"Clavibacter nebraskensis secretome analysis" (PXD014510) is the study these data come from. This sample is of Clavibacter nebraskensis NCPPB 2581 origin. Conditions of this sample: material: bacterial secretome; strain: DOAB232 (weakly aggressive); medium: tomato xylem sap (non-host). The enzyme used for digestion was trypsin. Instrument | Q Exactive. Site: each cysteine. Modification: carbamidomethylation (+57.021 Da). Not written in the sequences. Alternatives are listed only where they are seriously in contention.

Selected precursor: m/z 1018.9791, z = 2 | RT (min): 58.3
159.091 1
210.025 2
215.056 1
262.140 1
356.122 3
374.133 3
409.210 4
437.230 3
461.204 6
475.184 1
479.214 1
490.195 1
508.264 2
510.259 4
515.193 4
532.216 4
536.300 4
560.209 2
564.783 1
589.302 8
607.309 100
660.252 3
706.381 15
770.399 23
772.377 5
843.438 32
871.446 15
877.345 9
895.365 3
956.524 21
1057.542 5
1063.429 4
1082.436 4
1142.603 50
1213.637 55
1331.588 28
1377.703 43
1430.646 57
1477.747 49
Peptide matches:
- GGGSDWTYAWIHVPTFDK [very high]
Share of listed intensity explained: 81%
Protein match: Conserved secreted protein (CMN_00466, A0AAI8ZGD3)
Protein positions: 192-209
Species: Clavibacter nebraskensis
Observed mass: 2035.944 Da
Residues whose order the peaks leave open: G1-D5, T7-Y8, D17-K18
Ions assigned:
- Imm-W, 159.091
- y2, 262.140
- b5-H2O, 356.122
- b5, 374.133
- y3, 409.210
- int WIH, 437.230
- int PTFD, 461.204
- int SDWT, 490.195
- y4, 510.259
- a6, 532.216
- int WIHV, 536.300
- b6, 560.209
- y5-H2O, 589.302
- y5, 607.309
- y6, 706.381
- y7, 843.438
- b9-H2O, 877.345
- b9, 895.365
- y8, 956.524
- b10-H2O, 1063.429
- y9, 1142.603
- y10, 1213.637
- b12, 1331.588
- b13, 1430.646
- y12, 1477.747